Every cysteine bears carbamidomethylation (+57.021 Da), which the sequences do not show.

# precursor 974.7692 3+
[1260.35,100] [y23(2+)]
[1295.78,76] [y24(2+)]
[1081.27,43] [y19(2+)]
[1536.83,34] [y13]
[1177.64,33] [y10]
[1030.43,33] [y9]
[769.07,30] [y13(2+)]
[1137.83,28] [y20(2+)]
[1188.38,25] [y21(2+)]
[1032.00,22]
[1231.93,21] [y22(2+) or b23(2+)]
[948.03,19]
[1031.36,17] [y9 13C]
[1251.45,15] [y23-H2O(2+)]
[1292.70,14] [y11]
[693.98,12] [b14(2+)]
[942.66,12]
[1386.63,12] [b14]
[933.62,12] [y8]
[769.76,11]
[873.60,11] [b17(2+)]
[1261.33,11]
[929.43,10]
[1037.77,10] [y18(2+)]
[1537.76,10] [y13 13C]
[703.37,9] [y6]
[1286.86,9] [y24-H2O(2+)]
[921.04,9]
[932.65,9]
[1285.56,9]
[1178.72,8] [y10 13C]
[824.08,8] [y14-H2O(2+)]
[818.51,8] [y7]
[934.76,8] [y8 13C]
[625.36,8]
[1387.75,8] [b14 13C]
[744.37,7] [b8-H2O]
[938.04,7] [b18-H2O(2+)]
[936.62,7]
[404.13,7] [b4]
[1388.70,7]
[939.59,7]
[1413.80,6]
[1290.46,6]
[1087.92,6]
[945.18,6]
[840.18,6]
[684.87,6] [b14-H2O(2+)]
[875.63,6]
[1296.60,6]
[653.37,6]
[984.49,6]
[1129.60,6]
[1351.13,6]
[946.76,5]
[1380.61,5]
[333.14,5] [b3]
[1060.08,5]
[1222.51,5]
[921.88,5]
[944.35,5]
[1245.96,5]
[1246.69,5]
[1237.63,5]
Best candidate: M[Oxidation]GQAGSTISNSHAQPFDFPDDS[Formyl]QNAKK, probability 50%; M[Oxidation]GQAGSTISNSHAQPFDFPDDSQNAK[Formyl]K, probability 35%
From protein: Gap junction alpha-1 protein (Gja1, P23242)
Species: Mus musculus
Precursor neutral mass: 2921.286 Da

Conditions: The study covers Mus musculus and Rattus norvegicus. The sample: material: brain membrane fraction; treatment: affinity purification with anti-NXPH3; method: Orbitrap Elite, CID top10. The protease here was trypsin. Fragmentation = CID. Fragment masses are of low resolution, good to about 0.5 m/z.